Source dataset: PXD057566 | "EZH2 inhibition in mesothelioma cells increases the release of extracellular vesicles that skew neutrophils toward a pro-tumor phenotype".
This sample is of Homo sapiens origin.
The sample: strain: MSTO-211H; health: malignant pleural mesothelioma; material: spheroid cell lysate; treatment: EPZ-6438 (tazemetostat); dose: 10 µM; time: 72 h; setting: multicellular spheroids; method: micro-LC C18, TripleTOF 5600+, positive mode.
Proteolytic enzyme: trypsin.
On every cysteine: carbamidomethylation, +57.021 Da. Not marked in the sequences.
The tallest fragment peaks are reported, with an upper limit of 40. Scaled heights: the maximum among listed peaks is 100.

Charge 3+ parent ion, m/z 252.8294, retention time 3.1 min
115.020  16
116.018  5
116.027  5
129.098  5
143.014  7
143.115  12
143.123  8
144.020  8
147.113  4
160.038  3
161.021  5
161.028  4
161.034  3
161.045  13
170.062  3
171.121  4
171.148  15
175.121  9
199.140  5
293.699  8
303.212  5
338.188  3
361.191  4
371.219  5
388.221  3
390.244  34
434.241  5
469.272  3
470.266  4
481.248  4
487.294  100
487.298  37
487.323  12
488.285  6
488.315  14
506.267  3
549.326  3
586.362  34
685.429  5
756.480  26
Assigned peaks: y1 +R 175.121; y2 +K 303.212; y3 +S 390.244; y4 +P 487.298; y5 +V 586.362; y6 +V 685.429; y4-NH3 470.266; a2 143.115
Putative IDs:
1. AVVPSKR - high, 99%
Monoisotopic mass: 755.4654 Da; Error: +1.3 ppm; Matched intensity: 31%; Bond coverage: 6 of 6; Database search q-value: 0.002